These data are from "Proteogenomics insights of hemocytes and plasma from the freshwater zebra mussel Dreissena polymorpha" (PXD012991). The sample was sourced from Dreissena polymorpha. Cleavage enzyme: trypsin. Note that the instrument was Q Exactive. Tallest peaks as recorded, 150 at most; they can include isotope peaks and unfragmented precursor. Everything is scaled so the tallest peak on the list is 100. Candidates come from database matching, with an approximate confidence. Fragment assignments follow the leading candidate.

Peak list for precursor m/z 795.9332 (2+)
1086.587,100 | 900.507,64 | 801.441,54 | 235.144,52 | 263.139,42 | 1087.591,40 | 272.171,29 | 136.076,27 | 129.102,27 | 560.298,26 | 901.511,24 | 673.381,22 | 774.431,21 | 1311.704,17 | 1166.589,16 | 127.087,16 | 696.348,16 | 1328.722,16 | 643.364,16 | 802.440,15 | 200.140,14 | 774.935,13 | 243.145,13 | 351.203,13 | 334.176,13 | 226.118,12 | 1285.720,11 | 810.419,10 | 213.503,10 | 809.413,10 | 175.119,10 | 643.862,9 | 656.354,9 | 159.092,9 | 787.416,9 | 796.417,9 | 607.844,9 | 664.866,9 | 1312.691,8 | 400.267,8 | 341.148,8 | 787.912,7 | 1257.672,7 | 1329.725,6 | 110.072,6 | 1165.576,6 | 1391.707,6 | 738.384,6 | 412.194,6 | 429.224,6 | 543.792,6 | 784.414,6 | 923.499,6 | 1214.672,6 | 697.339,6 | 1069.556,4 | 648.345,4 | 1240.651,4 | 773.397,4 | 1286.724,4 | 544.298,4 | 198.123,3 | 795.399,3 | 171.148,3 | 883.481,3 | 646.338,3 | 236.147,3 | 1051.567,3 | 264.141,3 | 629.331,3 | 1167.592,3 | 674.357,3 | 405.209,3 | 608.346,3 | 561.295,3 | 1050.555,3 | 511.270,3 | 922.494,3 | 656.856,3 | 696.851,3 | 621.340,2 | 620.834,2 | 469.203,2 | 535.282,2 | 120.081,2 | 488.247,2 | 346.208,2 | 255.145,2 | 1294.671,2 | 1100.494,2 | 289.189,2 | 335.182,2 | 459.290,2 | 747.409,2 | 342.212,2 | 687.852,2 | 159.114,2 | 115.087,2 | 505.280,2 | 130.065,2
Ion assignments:
y1 +R	175.119
y2 +P	272.171
y3 +K	400.267
y4 +C(cam)	560.298
y5 +I	673.381
y6 +Q	801.441
y7 +V	900.507
y8 +W	1086.587
y8 2+	543.792
y9 +K(carb)	1257.672
y10 +A	1328.722
y10 2+	664.866
b2 +YV	263.139
b3 +A	334.176
b4 +K(carb)	505.280
y2-NH3	255.145
y5-NH3	656.354
y6-NH3	784.414
y7-NH3	883.481
y8-NH3	1069.556
y8-NH3 2+	535.282
y9-NH3	1240.651
y9-NH3 2+	620.834
y10-NH3	1311.704
b4-NH3	488.247
b6-NH3	773.397
a2	235.144
precursor-NH3 2+	787.416
internal AK(carb)	243.145
internal VAK(carb)	342.212
internal AK(carb)W	429.224
Y immonium	136.076
W immonium	159.092
a2 13C	236.147
b2 13C	264.141
b3 13C	335.182
y8 2+ 13C	544.298
y9-NH3 2+ 13C	621.340
precursor-NH3 2+ 13C	787.912
y6 13C	802.440
y7 13C	901.511
y8 13C	1087.591
y10 13C	1329.725
ID: YVAK(carb)WVQIC(cam)KPR [90%]
Mass error: +1.1 ppm
Intensity explained: 64%
Bond coverage: 10 of 11
Source protein: phosphoenolpyruvate carboxykinase (GTP) (DPMN_174514, A0A9D4E6I1)
Residues: 48-59
Species: Dreissena polymorpha